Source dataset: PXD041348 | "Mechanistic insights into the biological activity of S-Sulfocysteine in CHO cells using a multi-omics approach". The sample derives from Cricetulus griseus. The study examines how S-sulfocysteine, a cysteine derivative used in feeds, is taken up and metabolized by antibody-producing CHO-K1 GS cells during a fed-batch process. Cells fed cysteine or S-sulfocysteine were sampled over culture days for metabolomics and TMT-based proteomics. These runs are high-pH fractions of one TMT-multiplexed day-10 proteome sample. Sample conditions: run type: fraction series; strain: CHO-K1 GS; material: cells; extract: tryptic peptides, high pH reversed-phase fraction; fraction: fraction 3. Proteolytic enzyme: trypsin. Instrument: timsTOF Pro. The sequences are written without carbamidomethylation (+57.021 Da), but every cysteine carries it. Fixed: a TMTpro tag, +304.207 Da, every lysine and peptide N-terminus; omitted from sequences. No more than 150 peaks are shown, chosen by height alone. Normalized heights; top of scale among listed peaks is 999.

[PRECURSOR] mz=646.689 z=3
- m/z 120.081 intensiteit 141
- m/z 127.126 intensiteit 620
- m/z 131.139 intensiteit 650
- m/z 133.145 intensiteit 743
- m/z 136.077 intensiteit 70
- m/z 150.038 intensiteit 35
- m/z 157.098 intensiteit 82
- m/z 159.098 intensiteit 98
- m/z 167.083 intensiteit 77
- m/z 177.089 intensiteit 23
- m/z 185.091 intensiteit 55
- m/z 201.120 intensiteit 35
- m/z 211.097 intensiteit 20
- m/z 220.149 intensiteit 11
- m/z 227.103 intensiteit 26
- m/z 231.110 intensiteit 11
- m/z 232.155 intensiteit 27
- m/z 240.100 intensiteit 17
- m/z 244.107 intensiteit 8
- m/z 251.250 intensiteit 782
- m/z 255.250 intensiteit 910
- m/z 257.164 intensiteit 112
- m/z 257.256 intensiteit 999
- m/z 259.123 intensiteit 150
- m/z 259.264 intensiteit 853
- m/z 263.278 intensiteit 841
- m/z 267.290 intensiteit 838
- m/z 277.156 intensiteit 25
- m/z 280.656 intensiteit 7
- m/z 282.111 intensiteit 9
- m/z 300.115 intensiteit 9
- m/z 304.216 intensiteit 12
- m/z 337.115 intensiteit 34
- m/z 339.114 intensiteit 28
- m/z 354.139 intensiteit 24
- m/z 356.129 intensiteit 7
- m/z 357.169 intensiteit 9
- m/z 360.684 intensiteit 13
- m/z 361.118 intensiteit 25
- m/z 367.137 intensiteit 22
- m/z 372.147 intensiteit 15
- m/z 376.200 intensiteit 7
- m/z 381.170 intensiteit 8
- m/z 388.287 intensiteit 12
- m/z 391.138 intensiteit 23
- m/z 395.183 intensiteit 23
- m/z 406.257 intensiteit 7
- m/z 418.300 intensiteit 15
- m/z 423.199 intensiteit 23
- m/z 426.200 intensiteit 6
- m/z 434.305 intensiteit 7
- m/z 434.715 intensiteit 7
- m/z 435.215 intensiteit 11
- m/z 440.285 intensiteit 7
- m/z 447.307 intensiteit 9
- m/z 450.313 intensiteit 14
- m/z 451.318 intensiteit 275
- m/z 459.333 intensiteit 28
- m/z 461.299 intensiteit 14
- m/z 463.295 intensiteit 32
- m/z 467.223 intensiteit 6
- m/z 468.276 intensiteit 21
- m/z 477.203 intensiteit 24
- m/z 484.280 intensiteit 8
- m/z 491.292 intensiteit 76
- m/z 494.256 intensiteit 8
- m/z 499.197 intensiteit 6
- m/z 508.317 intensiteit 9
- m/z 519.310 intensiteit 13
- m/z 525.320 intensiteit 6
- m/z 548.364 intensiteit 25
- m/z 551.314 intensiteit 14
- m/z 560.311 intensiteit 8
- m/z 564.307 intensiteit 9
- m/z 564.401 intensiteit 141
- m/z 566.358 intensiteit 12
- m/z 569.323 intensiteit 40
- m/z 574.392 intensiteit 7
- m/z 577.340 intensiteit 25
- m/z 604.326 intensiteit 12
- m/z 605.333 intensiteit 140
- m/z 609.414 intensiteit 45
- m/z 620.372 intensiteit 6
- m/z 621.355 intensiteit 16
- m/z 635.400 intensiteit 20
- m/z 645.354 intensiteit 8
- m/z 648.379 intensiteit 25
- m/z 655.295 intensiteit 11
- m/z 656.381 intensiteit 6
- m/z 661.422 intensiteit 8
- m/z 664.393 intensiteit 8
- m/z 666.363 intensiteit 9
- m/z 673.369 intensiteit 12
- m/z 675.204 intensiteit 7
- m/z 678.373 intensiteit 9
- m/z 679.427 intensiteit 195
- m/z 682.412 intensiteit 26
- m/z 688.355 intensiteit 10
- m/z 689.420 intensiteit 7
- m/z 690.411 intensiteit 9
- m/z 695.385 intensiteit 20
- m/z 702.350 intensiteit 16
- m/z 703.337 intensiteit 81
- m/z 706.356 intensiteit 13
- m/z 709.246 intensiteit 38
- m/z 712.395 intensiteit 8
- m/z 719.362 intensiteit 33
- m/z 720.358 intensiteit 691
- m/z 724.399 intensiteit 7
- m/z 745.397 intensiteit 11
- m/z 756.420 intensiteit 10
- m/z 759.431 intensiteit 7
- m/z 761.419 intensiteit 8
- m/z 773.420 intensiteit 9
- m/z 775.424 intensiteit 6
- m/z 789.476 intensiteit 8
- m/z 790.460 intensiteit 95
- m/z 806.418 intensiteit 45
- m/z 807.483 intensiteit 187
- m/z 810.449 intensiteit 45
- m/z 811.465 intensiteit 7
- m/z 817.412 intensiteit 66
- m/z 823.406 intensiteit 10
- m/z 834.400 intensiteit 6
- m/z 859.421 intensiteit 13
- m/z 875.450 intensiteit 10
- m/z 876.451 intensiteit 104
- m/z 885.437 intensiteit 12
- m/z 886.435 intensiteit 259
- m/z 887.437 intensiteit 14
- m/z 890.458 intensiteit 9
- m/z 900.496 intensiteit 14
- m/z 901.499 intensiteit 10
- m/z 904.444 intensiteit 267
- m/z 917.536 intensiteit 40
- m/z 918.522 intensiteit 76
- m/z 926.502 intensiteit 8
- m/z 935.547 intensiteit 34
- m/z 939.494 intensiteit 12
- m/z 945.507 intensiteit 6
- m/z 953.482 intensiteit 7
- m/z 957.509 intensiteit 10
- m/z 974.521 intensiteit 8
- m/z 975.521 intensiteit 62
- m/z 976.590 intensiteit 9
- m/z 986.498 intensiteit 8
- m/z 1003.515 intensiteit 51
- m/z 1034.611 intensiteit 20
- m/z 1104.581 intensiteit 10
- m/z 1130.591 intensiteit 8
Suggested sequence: WNDPSVQQDIK
ID confidence: confident, 99%
Modified residues: only the fixed ones; Molecular formula: C74[13C]14H138N18[15N]4O26; Theoretical neutral mass: 1937.0504 Da; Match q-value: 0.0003; Peptide ends: one end was not made by the enzyme; Order not fixed by the main ion series: none
Ions assigned: {"127.126": "reporter", "131.139": "reporter", "133.145": "reporter", "300.115": "int. DPS", "372.147": "int. QQD", "451.318": "y1", "463.295": "a1", "468.276": "y5++", "491.292": "b1", "564.401": "y2", "577.340": "a2", "605.333": "b2", "661.422": "y3-H2O", "679.427": "y3", "702.350": "b3-H2O", "703.337": "b3-NH3", "720.358": "b3", "789.476": "y4-H2O", "790.460": "y4-NH3", "807.483": "y4", "817.412": "b4", "876.451": "a5", "886.435": "b5-H2O", "887.437": "b5-H2O isotope", "904.444": "b5", "917.536": "y5-H2O", "918.522": "y5-NH3", "935.547": "y5", "975.521": "a6", "1003.515": "b6", "1034.611": "y6"}